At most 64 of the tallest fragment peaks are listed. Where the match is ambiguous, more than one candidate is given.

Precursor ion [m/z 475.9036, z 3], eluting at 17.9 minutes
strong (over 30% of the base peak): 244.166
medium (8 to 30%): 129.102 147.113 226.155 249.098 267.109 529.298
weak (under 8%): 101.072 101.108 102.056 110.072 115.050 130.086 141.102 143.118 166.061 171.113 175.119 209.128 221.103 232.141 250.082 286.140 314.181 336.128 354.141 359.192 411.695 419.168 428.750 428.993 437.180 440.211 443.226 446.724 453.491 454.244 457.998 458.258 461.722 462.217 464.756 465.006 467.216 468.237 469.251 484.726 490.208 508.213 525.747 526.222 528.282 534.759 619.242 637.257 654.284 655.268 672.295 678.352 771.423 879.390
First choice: EHSTAEK[+114.0429]AVDPK (confidence 99%)
Modified residues: a diglycine remnant of ubiquitin on K7; Calculated mass: 1424.6896 Da; Bonds covered: 9 of 11; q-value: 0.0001; From protein: Serine/threonine-protein kinase RIO3 (Riok3, Q9DBU3); Location: 225-236; Taxon: Mus musculus; Order not shown by the fragments: E1-H2, T4-A5
Peak labels: 147.113 (y1), 244.166 (y2), 359.192 (y3), 458.258 (y4), 529.298 (y5), 267.109 (b2), 354.141 (b3), 526.222 (b5), 655.268 (b6), 484.726 (b8^2+), 129.102 (y1-H2O), 130.086 (y1-NH3), 226.155 (y2-H2O), 249.098 (b2-H2O), 336.128 (b3-H2O), 437.180 (b4-H2O), 508.213 (b5-H2O), 637.257 (b6-H2O), 879.390 (b7-H2O), 525.747 (b9-NH3^2+), 102.056 (a1), 143.118 (internal AV-CO), 171.113 (internal AV), 286.140 (internal AVD), 314.181 (internal K[+114.0429]A), 443.226 (internal AEK[+114.0429]), 101.108 (imm K), 110.072 (imm H)

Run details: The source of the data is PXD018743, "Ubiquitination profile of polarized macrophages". The biological material was derived from Mus musculus. Sample details: material: macrophages; treatment: interleukin-4; extract: K-ε-GG ubiquitin remnant peptide enrichment. Proteolysis: trypsin. MS2 spectra: HCD, acquired on Q Exactive.